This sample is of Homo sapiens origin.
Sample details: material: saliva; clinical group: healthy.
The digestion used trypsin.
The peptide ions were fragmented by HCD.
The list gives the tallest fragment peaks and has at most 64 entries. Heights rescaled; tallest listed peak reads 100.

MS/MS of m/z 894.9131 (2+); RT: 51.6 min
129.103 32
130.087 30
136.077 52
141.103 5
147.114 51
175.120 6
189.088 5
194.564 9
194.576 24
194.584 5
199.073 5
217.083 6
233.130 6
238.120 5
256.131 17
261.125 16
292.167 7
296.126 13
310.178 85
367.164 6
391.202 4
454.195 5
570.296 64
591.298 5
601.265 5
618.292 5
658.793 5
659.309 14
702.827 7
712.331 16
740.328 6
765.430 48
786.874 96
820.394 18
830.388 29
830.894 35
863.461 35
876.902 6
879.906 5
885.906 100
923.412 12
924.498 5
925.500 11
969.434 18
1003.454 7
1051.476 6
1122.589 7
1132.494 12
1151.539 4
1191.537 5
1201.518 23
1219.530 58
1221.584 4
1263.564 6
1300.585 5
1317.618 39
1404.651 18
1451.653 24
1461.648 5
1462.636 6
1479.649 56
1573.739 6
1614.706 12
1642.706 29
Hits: {"Q(deam)SPASPERDYSPYYK": "99%"}
Theoretical neutral mass: 1787.8002 Da | Cleavages seen: 10 of 14 | Measured neutral mass: 1787.812 Da
Matched peaks:
* 129.103 = y1-H2O
* 130.087 = y1-NH3
* 136.077 = imm(Y)
* 147.114 = y1
* 189.088 = a2
* 199.073 = b2-H2O
* 217.083 = b2
* 233.130 = int PY-CO
* 238.120 = int SPA-H2O
* 256.131 = int SPA
* 261.125 = int PY
* 292.167 = y2-H2O
* 296.126 = b3-H2O
* 310.178 = y2
* 367.164 = b4-H2O
* 454.195 = b5-H2O
* 570.296 = y4
* 601.265 = b11-H2O 2+
* 658.793 = b12 2+
* 659.309 = y10 2+
* 702.827 = y11 2+
* 740.328 = b13 2+
* 786.874 = y13 2+
* 820.394 = y6
* 830.388 = y14 2+
* 830.894 = y14 2+ isotope
* 885.906 = precursor-H2O 2+
* 969.434 = b9
* 1132.494 = b10
* 1191.537 = a11
* 1201.518 = b11-H2O
* 1219.530 = b11
* 1300.585 = y10-NH3
* 1317.618 = y10
* 1404.651 = y11
* 1451.653 = a13
* 1461.648 = b13-H2O
* 1479.649 = b13
* 1614.706 = a14
* 1642.706 = b14